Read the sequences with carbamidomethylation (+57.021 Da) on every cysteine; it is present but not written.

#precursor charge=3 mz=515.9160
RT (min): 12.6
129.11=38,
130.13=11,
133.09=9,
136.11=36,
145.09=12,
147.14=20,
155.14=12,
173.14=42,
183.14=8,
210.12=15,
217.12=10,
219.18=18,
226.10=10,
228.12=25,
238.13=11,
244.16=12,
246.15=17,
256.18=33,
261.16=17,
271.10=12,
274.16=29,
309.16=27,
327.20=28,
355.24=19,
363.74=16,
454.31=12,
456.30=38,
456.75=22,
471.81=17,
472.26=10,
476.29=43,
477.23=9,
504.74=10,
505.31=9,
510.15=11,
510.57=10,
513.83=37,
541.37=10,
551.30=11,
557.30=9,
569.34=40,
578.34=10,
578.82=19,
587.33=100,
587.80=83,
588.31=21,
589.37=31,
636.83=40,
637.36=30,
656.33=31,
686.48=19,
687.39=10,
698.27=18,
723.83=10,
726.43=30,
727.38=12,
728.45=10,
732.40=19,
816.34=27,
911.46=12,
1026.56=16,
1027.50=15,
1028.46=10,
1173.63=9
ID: DGTVFDGQHLSQNK
Confidence in the match: 0.99
Formula: C65H100N20O24
Precursor error: +2.7 ppm
Explained intensity: 48%
Bonds covered: 10 of 13
Protein match: Oxidoreductase FAD/NAD(P)-binding domain protein (Nmar_1389, A9A3M3)
Residues: 241-254
Precursor neutral mass: 1544.726 Da
Annotated peaks:
ion	m/z
y1-H2O	129.11
a2	145.09
y1	147.14
b2-H2O	155.14
b2	173.14
y2-NH3	244.16
a3	246.15
b3-H2O	256.18
y2	261.16
b3	274.16
b4-H2O	355.24
y6²⁺	363.74
y8²⁺	456.30
y4	476.29
y4 isotope	477.23
parent-H2O³⁺	510.15
y9²⁺	513.83
y10-H2O²⁺	578.34
y10²⁺	587.33
y5	589.37
y11²⁺	636.83
y6	726.43
y6 isotope	727.38
y8	911.46
y9	1026.56
y10	1173.63

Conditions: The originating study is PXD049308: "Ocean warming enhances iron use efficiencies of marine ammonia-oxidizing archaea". Sampled organism(s): Nitrosopumilus maritimus SCM1. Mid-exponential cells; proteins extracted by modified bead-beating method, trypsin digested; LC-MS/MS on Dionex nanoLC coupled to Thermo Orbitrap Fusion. Conditions of this sample: strain: SCM1; material: whole cells; medium: trace metal clean medium with 1 mM ammonia. Protein digestion was performed with trypsin. Mass spectrometer used: Orbitrap Fusion. Fragment m/z values are accurate only to about 0.5.